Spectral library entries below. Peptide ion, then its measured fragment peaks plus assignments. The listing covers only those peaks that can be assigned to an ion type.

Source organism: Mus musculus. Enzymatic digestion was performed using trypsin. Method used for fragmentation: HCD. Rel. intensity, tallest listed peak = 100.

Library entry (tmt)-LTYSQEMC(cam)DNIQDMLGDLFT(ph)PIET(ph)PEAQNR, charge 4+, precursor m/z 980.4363
101.072 19 immonium Q
102.056 27 immonium E
104.054 38 immonium M
120.081 37 immonium F
133.044 27 immonium C(cam)
136.076 20 immonium Y
175.120 19 y1
183.150 44 internal PI-CO
199.109 7 internal PE-CO
209.092 9 internal PE-H2O
211.145 19 internal PI
227.103 10 internal PE
230.078 11 internal DN
230.171 20 whole tag
244.093 21 internal QD
247.075 9 internal DM
276.066 18 internal C(cam)D
286.141 21 internal LGD
289.163 14 y2
343.255 16 b1
357.178 11 internal IQD
375.134 14 internal QDM
390.109 21 internal C(cam)DN
417.222 16 y3
444.303 26 b2
488.259 33 y4
568.791 11 y10-H3PO4++
607.367 33 b3
617.301 9 y5
617.780 11 y10++
659.298 12 y11-H3PO4++
676.389 9 b4-H2O
694.399 30 b4
714.355 100 y6
797.391 33 y7-H3PO4
822.457 35 b5
923.507 12 a6
926.434 36 y8-H3PO4
951.501 77 b6
1082.543 35 b7
1136.572 26 y10-H3PO4
1234.549 8 y10
1357.603 13 b9
1471.646 14 b10
1472.643 18 b10 isotope
Conf.: 99%

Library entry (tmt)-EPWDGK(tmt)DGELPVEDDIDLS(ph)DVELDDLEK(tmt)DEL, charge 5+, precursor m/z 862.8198
102.055 31 immonium E
132.102 13 y1
169.134 24 internal PV-CO
197.129 28 internal PV
201.124 23 internal VE-CO
217.082 15 internal ED-CO
229.118 26 internal VE
230.170 50 whole tag
231.061 7 internal DD
243.134 21 y2-H2O
245.077 20 internal ED
326.171 15 internal PVE
331.218 10 a1
344.145 17 internal VED
359.213 42 b1
360.104 7 internal EDD
441.198 10 internal PVED
473.293 11 internal K(tmt)D
487.308 9 internal EK(tmt)
556.225 22 internal PVEDD
586.330 9 b6++
602.335 21 internal EK(tmt)D
643.844 25 b7++
672.354 9 b8++
715.421 10 y4-H2O
731.378 9 internal EK(tmt)DE
733.430 30 y4
736.875 95 b9++
757.372 22 b4
793.417 100 b10++
844.461 8 y5-H2O
891.478 19 b12++
955.999 9 b13++
975.556 8 y6
1013.514 8 b14++
1071.026 34 b15++
1090.585 7 y7
1127.568 7 b16++
1185.081 11 b17++
1187.599 6 y8-H2O
1205.612 11 y8
Conf.: 99%

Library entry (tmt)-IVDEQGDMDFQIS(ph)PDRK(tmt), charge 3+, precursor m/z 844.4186
101.072 13 immonium Q
102.055 8 immonium E
104.053 10 immonium M
120.081 24 immonium F
230.170 100 whole tag
266.692 37 y2++
276.134 4 internal FQ
315.260 27 a1
343.254 43 b1
364.218 4 y4-NH3++
372.732 41 y4++
376.276 18 y1
407.243 8 y5-H3PO4++
442.323 19 b2
463.785 11 y6-H3PO4++
515.351 4 y2-NH3
527.815 4 y7-H3PO4++
532.377 10 y2
557.350 44 b3
601.349 55 y8-H3PO4++
650.343 4 y8++
658.399 4 a4
686.393 16 b4
724.382 20 y10-H3PO4++
727.433 4 y4-NH3
744.455 6 y4
810.406 6 y12-H3PO4++
811.755 97 precursor-H3PO4+++
813.479 7 y5-H3PO4
814.451 12 b5
871.473 6 b6
926.562 7 y6-H3PO4
938.957 13 y14-H3PO4++
986.500 25 b7
996.469 7 y15-H3PO4++
1046.005 13 y16-H3PO4++
1054.624 4 y7-H3PO4
1117.542 4 b8
1201.691 5 y8-H3PO4
1232.568 26 b9
1379.637 5 b10
1507.693 4 b11
Conf.: 99%